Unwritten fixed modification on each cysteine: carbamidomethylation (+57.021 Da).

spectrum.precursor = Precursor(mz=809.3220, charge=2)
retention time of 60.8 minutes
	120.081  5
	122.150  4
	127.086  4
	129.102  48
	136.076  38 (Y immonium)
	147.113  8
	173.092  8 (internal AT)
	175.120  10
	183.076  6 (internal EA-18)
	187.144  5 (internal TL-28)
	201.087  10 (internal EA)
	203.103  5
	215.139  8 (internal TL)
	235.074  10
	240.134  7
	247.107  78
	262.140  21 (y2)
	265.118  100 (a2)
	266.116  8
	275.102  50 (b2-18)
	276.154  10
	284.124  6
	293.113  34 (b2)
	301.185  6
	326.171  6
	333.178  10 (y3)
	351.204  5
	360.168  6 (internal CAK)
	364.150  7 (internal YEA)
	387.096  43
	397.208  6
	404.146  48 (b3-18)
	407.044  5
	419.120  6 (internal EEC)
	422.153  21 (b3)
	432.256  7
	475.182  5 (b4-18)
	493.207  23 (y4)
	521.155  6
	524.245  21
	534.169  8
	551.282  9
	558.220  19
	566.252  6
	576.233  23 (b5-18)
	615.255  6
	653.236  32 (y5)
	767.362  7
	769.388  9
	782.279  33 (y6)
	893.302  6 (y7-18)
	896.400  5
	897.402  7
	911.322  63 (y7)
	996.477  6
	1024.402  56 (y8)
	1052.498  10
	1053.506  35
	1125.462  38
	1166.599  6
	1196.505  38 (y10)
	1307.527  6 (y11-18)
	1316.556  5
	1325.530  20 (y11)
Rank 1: EYEATLEECCAKD
Confidence: 0.99
Alternative assignments: none found
Molecular formula: C65H100N16O28S2 | Intensity explained: 59% | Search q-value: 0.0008 | Protein's organism: Bos taurus | Observed mass: 1616.629 Da | Cleavage: one end was not made by the enzyme

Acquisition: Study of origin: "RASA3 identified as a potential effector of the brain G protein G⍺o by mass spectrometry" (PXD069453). The sample analysed here came from Mus musculus. Sample details: material: whole brain lysate immunoprecipitate; treatment: anti-Gαo IP, GTPγS; dose: 100 µM nucleotide; extract: gel plug in-gel tryptic digest. The proteins underwent trypsin digestion. The instrument was Q Exactive Plus, and the fragmentation method was HCD.